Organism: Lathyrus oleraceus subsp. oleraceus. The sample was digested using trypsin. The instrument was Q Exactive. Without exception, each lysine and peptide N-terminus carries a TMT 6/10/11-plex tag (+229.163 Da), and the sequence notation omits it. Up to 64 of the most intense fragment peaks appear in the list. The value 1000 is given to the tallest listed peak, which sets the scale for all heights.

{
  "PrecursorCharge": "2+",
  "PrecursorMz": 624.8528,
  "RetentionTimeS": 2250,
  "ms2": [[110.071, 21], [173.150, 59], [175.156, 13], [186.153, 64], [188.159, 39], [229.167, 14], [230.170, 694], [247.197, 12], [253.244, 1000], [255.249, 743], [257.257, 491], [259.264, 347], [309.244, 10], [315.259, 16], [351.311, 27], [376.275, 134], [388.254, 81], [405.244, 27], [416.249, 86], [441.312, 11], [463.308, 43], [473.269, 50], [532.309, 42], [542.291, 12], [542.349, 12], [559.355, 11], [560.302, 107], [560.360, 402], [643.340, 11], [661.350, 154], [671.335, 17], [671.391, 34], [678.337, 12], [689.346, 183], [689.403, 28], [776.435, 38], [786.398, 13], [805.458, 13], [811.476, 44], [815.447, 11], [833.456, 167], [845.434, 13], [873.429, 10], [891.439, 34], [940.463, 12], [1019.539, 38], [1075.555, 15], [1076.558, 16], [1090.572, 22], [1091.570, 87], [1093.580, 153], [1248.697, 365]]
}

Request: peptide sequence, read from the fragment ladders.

Precursor at m/z 624.8528 and 2+, hence neutral mass 1247.691 Da.

y ions: C-terminus first, starting mass water plus a proton (19.018):
y1 376.275: +357.257 = K(+229.16)
y2 463.308: +87.033 = S
y3 560.360: +97.052 = P
y4 689.403: +129.043 = E
y5 776.435: +87.032 = S
y6 833.456: +57.021 = G
Mass difference, last y ion to MH+: 415.24 = W with the terminal +229.16

b ladder, read from the N-terminal end, beginning with a proton (1.007):
b1 416.249: +415.242 = W with the terminal +229.16
b2 473.269: +57.020 = G
b3 560.302: +87.033 = S
b4 689.346: +129.044 = E
b5 786.398: +97.052 = P
b6 873.429: +87.031 = S
Gap between the last b ion and the whole peptide (MH+, less water): 357.26 = K(+229.16)

The match is WGSEPSK (calculated mass 1247.692 Da).

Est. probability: 99%
Fragment annotation: 230.170 is intact tag, 376.275 is y1, 388.254 is a1, 416.249 is b1, 463.308 is y2, 473.269 is b2, 532.309 is a3, 542.291 is b3-H2O, 542.349 is y3-H2O, 560.302 is b3, 560.360 is y3, 661.350 is a4, 671.335 is b4-H2O, 671.391 is y4-H2O, 689.346 is b4, 689.403 is y4, 776.435 is y5, 786.398 is b5, 815.447 is y6-H2O, 833.456 is y6, 845.434 is a6, 873.429 is b6, 1248.697 is precursor